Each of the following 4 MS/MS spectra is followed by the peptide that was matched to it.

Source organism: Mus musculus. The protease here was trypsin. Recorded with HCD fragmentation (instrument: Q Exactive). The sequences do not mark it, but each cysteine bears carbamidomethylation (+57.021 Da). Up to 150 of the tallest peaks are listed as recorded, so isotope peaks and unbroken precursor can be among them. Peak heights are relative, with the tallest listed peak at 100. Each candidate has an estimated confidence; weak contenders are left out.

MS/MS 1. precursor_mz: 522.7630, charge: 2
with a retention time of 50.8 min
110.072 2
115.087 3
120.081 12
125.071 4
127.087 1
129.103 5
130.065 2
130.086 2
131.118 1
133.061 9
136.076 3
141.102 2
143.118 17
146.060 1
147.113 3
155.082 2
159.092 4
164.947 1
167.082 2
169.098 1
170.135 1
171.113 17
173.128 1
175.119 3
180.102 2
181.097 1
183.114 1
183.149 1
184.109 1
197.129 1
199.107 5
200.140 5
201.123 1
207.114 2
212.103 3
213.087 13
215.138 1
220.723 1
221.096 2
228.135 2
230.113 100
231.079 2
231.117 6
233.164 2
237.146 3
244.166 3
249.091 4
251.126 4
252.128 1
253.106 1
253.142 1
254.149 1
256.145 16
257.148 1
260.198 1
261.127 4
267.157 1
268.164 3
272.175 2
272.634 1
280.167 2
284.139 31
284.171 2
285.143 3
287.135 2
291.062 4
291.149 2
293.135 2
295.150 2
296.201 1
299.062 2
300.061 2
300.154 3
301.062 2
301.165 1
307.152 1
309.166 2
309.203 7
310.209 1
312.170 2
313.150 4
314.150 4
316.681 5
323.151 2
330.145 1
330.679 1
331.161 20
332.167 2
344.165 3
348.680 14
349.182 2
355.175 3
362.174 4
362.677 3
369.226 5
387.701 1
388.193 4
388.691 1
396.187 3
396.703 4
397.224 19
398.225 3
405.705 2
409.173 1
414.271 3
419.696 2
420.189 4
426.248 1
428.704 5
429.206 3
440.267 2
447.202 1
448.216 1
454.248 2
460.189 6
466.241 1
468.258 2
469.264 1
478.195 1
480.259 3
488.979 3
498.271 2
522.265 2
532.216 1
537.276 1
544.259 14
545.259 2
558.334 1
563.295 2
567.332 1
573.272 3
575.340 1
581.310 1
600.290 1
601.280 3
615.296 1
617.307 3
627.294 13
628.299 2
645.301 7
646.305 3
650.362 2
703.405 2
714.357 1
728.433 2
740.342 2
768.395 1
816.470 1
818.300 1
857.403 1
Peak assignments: y1 (133.061); a2 (143.118); Imm-W (159.092); b2 (171.113); y2-H2O (212.103); y2-NH3 (213.087); y2 (230.113); y2 M+1 (231.117); b3 (268.164); y3-H2O (313.150); y3 (331.161); y3 M+1 (332.167); internal IM(+15.99)T-H2O (344.165); internal APW (355.175); internal IM(+15.99)T (362.174); internal PWI (397.224); internal PWI M+1 (398.225); a4 (426.248); internal WIM(+15.99) (447.202); b4 (454.248); y4-H2O (460.189); internal APWI (468.258); internal APWI M+1 (469.264); y4 (478.195); internal PWIM(+15.99) (544.259); internal PWIM(+15.99) M+1 (545.259); b5 (567.332); y5-H2O (573.272); b6-CH4SO (650.362)
Proposed sequence: VAPWIM(+15.99)TPN (confidence 0.99)
Bonds covered: 7 of 8

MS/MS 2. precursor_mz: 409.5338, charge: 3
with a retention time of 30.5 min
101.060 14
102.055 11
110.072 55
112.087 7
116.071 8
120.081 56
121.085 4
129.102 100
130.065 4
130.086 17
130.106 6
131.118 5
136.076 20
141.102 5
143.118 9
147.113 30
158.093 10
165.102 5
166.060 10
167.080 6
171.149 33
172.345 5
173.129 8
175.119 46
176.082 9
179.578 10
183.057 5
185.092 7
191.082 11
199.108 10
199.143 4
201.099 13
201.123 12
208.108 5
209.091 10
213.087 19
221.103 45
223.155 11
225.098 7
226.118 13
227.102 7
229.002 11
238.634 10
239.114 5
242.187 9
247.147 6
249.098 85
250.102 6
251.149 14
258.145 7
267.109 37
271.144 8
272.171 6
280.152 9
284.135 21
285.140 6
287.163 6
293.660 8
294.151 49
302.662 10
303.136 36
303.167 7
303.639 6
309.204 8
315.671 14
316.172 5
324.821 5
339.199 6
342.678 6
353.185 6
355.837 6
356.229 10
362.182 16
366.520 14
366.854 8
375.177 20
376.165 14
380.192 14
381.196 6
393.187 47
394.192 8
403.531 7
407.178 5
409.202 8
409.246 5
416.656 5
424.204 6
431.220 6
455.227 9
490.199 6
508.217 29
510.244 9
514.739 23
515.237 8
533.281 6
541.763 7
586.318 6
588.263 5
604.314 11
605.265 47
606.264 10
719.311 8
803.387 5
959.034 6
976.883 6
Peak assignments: a1 (102.055); Imm-H (110.072); Imm-R-NH3 (112.087); y1-NH3 (158.093); y1 (175.119); a2 (239.114); b2-H2O (249.098); b2-H2O M+1 (250.102); b2 (267.109); b5-H2O++ (302.662); y4++ (303.136); b5-H2O++ M+1 (303.167); y4++ M+1 (303.639); internal IKN (356.229); b3-H2O (362.182); y8+++ (366.520); y8+++ M+1 (366.854); y2-H2O (375.177); y2-NH3 (376.165); b3 (380.192); b3 M+1 (381.196); y2 (393.187); y2 M+1 (394.192); precursor-H2O+++ (403.531); y6++ (424.204); internal KNPD (455.227); y3-H2O (490.199); y3 (508.217); b5-H2O (604.314); y4 (605.265); y4 M+1 (606.264); y5 (719.311)
Proposed sequence: EHIKNPDW(+31.99)R (confidence 0.90)
Bonds covered: 8 of 8

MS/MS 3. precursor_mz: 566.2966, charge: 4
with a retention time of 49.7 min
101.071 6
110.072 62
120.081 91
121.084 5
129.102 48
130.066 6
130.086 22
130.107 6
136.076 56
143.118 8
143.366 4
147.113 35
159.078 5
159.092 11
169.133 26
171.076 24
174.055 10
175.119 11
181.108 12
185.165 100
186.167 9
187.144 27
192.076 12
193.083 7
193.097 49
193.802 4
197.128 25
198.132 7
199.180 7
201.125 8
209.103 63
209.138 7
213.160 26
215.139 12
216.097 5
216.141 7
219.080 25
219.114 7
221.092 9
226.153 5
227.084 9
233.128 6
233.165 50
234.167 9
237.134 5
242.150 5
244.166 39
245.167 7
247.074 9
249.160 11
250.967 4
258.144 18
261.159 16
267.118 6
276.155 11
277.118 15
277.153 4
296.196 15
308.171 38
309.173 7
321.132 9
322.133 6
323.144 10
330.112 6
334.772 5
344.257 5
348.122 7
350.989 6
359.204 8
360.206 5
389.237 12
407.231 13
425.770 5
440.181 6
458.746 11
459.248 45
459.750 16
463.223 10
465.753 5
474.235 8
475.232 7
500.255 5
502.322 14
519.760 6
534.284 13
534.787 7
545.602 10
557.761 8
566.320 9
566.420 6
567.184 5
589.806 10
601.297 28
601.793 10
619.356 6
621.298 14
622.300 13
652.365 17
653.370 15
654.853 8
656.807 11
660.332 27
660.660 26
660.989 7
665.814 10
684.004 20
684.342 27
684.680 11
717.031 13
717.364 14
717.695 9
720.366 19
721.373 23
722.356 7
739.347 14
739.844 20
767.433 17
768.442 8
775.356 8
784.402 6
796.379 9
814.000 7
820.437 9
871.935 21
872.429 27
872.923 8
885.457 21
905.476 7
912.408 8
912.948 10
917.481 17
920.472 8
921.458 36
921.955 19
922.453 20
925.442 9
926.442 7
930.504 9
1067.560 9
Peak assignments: Imm-Q (101.071); Imm-H (110.072); y1-H2O (129.102); y2-NH3++ (130.066); y1-NH3 (130.086); y1-H2O M+1 (130.107); Imm-Y (136.076); y1 (147.113); Imm-W (159.092); a2 (185.165); a2 M+1 (186.167); b2 (213.160); y2-H2O (258.144); y2 (276.155); internal VAH (308.171); internal VAH M+1 (309.173); y3 (389.237); y7++ (465.753); y4 (502.322); b9++ (534.284); b9++ M+1 (534.787); b10-NH3++ (589.806); y10++ (654.853); y15+++ (660.332); y15+++ M+1 (660.660); y15+++ M+2 (660.989); y16+++ (684.004); y16+++ M+1 (684.342); y16+++ M+2 (684.680); y17+++ (717.031); y17+++ M+1 (717.364); y17+++ M+2 (717.695); b12-NH3++ (739.844); y6 (767.433); y6 M+1 (768.442); y13++ (871.935); b14-NH3++ (872.429); b14-NH3++ M+1 (872.923); y14-NH3++ (912.948); y14++ (921.458); y14++ M+1 (921.955); y14++ M+2 (922.453); y7 (930.504); b9 (1067.560)
Proposed sequence: LVAHVSW(+31.99)ELQHYHQLLEK (confidence 0.85)
Bonds covered: 13 of 17

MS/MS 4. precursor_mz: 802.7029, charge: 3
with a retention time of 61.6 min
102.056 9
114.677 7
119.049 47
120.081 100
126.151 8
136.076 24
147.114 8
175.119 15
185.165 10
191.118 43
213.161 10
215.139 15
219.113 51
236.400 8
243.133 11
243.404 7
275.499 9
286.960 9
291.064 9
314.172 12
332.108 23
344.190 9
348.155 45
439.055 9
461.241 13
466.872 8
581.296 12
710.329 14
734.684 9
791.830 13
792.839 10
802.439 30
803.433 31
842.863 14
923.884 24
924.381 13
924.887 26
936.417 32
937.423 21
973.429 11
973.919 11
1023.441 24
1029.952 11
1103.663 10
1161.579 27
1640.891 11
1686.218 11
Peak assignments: Imm-E (102.056); Imm-F (120.081); Imm-Y (136.076); y1 (175.119); internal LV-CO (185.165); a2 (191.118); internal LV (213.161); internal EL-CO (215.139); b2 (219.113); internal EL (243.133); internal AEL (314.172); b3 (348.155); b4 (461.241); y5 (710.329); y12++ (791.830); y14++ (923.884); y14++ M+1 (924.381); y14++ M+2 (924.887); y7 (936.417); y7 M+1 (937.423); y15++ (973.429); y8 (1023.441); y16++ (1029.952)
Proposed sequence: FAELVYTGFW(+31.99)HSPECEFVR (confidence 0.85)
Bonds covered: 9 of 18